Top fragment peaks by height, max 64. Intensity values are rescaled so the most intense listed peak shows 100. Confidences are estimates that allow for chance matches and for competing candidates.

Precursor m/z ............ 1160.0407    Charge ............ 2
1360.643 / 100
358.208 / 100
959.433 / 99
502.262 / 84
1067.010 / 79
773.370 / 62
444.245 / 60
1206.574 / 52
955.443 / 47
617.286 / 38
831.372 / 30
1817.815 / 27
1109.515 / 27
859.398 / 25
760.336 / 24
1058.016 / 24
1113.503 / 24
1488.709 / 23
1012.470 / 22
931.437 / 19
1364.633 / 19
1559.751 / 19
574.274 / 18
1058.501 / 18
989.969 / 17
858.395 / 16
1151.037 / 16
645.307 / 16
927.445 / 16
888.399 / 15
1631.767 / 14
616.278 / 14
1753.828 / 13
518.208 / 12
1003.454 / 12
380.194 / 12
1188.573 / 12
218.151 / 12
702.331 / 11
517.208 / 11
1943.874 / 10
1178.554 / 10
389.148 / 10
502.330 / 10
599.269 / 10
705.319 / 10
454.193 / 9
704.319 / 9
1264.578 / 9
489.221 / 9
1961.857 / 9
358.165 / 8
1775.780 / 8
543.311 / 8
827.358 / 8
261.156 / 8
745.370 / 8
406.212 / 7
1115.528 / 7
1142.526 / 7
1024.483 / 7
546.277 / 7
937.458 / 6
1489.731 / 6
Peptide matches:
#1 GEPGPQGHAGAPGPPGPPGSN(deam)GSPGGK: confident, 99%
Mods: deamidation on N21; Molecular formula: C98H147N31O35; Matched intensity: 71%; Bonds covered: 17 of 26; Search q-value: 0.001; Source protein: Collagen type III alpha 1 chain (COL3A1, A0A8C0MYN9); Location: 369-395; Order taken from the database: G1-E2, P3-G4, P5-Q6, G7-H8, P12-G13, P18-G19, G22-S23, G25-K27
Peak assignments:
1360.643 / 100 (y16)
358.208 / 100 (y4)
959.433 / 99 (b11)
502.262 / 84 (y6)
1067.010 / 79 (y25^2+)
773.370 / 62 (none)
444.245 / 60 (none)
1206.574 / 52 (y14)
955.443 / 47 (y11)
617.286 / 38 (y7)
831.372 / 30 (b9)
1817.815 / 27 (b21)
1109.515 / 27 (y13)
859.398 / 25 (none)
760.336 / 24 (b8)
1058.016 / 24 (none)
1113.503 / 24 (b13)
1488.709 / 23 (y18)
1012.470 / 22 (y12)
931.437 / 19 (a11)
1364.633 / 19 (b16)
1559.751 / 19 (y19)
574.274 / 18 (internal PGPQGH)
1058.501 / 18 (y25-17^2+)
989.969 / 17 (y23^2+)
858.395 / 16 (y10)
1151.037 / 16 (precursor-18^2+)
645.307 / 16 (b15-18^2+)
927.445 / 16 (none)
888.399 / 15 (b10)
1631.767 / 14 (none)
616.278 / 14 (none)
1753.828 / 13 (y21)
518.208 / 12 (none)
1003.454 / 12 (none)
380.194 / 12 (internal PGPQ)
1188.573 / 12 (y14-18)
218.151 / 12 (none)
702.331 / 11 (none)
517.208 / 11 (none)
1943.874 / 10 (b23-18)
1178.554 / 10 (none)
389.148 / 10 (none)
502.330 / 10 (none)
599.269 / 10 (none)
705.319 / 10 (none)
454.193 / 9 (internal PPGSN(deam))
704.319 / 9 (y8)
1264.578 / 9 (none)
489.221 / 9 (none)
1961.857 / 9 (b23)
358.165 / 8 (none)
1775.780 / 8 (none)
543.311 / 8 (none)
827.358 / 8 (none)
261.156 / 8 (y3)
745.370 / 8 (none)
406.212 / 7 (none)
1115.528 / 7 (none)
1142.526 / 7 (none)
1024.483 / 7 (none)
546.277 / 7 (none)
937.458 / 6 (none)
1489.731 / 6 (none)

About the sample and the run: The sample comes from Canis lupus familiaris. Sample details: strain: adipose-derived mesenchymal stem cells; material: secretome (conditioned culture medium); health: healthy donor; medium: serum-free DMEM low glucose, 48 h; extract: TCA/deoxycholate protein precipitation, trypsin digest. Protease used: trypsin. The measurements were made on Q Exactive Plus.